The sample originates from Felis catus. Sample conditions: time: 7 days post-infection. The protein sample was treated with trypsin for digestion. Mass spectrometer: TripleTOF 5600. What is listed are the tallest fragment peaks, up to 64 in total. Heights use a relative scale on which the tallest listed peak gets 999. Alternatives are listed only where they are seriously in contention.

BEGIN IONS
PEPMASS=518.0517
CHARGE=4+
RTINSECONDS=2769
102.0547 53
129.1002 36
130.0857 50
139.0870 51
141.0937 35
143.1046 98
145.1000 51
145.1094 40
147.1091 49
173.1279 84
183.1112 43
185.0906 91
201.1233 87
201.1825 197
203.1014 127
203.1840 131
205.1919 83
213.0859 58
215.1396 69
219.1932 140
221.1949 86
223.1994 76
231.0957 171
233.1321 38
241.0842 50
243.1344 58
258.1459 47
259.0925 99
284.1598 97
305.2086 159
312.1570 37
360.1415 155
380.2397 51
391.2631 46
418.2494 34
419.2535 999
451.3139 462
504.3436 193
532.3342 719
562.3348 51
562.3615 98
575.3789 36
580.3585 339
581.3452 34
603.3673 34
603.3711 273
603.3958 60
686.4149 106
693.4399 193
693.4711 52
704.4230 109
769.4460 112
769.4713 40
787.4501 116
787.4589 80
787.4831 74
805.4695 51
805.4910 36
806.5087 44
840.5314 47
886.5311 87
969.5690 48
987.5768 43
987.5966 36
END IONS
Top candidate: [iTRAQ8plex]-NLATTVTEEILEK[iTRAQ8plex] - near certain
Molecular formula: C77[13C]14H157N21[15N]2O30
Precursor error: -4.8 ppm
Cleavages seen: 8 of 12
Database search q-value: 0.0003
Order not fixed by the main ion series: V6-I10
Explained peaks: 102.0547 (imm E), 173.1279 (int(TV-CO)), 183.1112 (int(TV-H2O)), 185.0906 (int(TT-H2O)), 201.1233 (int(TV)), 203.1014 (int(TT)), 213.0859 (int(TE-H2O)), 215.1396 (int(EI-CO)), 231.0957 (int(TE)), 243.1344 (int(EI)), 259.0925 (int(EE)), 305.2086 (cleaved tag), 360.1415 (int(TEE)), 391.2631 (a1), 419.2535 (b1), 451.3139 (y1), 504.3436 (a2), 532.3342 (b2), 575.3789 (a3), 580.3585 (y2), 603.3711 (b3), 686.4149 (b4-H2O), 693.4399 (y3), 704.4230 (b4), 787.4589 (b5-H2O), 805.4695 (b5), 886.5311 (b6-H2O), 987.5768 (b7-H2O)